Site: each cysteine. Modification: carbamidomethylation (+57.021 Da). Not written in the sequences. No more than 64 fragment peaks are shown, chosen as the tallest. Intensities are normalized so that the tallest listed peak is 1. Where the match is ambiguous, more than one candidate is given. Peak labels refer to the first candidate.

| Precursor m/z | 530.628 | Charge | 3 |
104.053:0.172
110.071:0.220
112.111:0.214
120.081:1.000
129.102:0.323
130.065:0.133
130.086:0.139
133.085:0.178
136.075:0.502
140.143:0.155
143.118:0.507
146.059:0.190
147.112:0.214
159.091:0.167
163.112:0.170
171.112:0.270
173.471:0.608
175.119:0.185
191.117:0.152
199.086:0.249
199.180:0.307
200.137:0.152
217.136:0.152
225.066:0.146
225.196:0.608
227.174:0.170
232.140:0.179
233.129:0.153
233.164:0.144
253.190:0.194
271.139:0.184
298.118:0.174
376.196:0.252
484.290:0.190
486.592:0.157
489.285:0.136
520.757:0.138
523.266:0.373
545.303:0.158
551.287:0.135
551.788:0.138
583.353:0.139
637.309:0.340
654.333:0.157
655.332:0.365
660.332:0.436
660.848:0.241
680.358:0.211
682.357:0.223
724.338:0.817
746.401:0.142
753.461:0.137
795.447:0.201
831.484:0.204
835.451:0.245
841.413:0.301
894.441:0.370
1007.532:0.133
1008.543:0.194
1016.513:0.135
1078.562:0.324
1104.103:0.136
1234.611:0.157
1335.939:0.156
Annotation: 175.119 -> y1, 376.196 -> y3, 523.266 -> y4, 637.309 -> y5, 724.338 -> y6, 894.441 -> y8, 1007.532 -> y9, 1078.562 -> y10, 660.848 -> y11^2+, 171.112 -> b2, 583.353 -> b5, 753.461 -> b7, 143.118 -> a2, 484.290 -> internal K[+114.0429]ALG, 120.081 -> F immonium
Peptide matches:
* GLVK[+114.0429]ALGLSNFNSR	99%
Modifications: a diglycine remnant of ubiquitin on K4
Molecular formula: C69H116N22O21
Monoisotopic mass: 1588.8685 Da
Cleavages seen: 11 of 13
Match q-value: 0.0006
Taxon: Mus musculus
Measured neutral mass: 1588.862 Da

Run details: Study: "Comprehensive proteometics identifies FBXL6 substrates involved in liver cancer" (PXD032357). Sample: Mus musculus. Tissue ground in liquid nitrogen, lysed in 8 M urea with protease inhibitors and sonicated; proteins digested and ubiquitinated peptides enriched for label-free quantitative ubiquitomics on an Orbitrap Fusion. Sample conditions: material: liver tissue; health: hepatocellular carcinoma. Enzyme: trypsin. Fragmentation: HCD; instrument: Orbitrap Fusion.